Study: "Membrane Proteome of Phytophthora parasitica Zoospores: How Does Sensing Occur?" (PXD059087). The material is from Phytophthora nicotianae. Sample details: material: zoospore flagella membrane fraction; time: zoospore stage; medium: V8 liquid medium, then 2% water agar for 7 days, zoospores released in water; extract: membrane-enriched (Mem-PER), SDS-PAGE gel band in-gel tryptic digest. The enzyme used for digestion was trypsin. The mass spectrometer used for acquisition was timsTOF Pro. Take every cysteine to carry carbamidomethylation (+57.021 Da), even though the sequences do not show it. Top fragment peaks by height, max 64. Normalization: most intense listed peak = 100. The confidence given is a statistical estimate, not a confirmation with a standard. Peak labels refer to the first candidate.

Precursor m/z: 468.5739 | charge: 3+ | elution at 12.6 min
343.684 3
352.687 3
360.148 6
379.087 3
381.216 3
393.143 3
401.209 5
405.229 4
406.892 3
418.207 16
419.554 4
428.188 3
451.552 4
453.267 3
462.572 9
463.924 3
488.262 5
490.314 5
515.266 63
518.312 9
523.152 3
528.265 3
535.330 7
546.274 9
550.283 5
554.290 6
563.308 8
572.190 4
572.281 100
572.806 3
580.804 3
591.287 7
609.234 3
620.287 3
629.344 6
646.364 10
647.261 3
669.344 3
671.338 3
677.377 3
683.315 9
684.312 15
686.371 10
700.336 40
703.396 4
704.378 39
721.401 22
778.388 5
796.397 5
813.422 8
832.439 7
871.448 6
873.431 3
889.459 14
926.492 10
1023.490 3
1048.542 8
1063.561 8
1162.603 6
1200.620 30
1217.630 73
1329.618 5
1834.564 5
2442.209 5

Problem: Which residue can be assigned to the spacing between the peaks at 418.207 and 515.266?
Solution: Between the peaks lies a gap of 97.059, matching proline (P), for which the residue mass is 97.053.

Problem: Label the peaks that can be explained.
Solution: 418.207 = y(3) +ENR, 515.266 = y(4) +P, 572.281 = y(5) +G, 700.336 = y(6) +Q, 813.422 = y(7) +L, 926.492 = y(8) +L, 1063.561 = y(9) +H, 580.804 = y(10)^2 +P, 1217.630 = y(11) +G, 591.287 = b(6), 704.378 = b(7) +L, 352.687 = b(7)^2, 832.439 = b(8) +Q, 889.459 = b(9) +G, 683.315 = y(6)-NH3, 796.397 = y(7)-NH3, 1200.620 = y(11)-NH3, 686.371 = b(7)-H2O, 343.684 = b(7)-H2O^2, 871.448 = b(9)-H2O, 462.572 = precursor-H2O^3, 646.364 = int. PHLLQG

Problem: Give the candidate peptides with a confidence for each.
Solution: GEGPHLLQGPENR (99%)

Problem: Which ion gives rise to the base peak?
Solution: m/z 572.281 represents y(5), namely the last 5 residues (GPENR), charge 1+.

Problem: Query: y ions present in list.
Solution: y3, y4, y5, y6, y7, y8, y9, y10 and y11.

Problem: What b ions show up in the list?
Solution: b6, b7, b8 and b9.

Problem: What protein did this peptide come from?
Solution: Acid phosphatase (L917_04022, W2LQM5), residues 329 to 341; number of other genes with the same peptide: 2.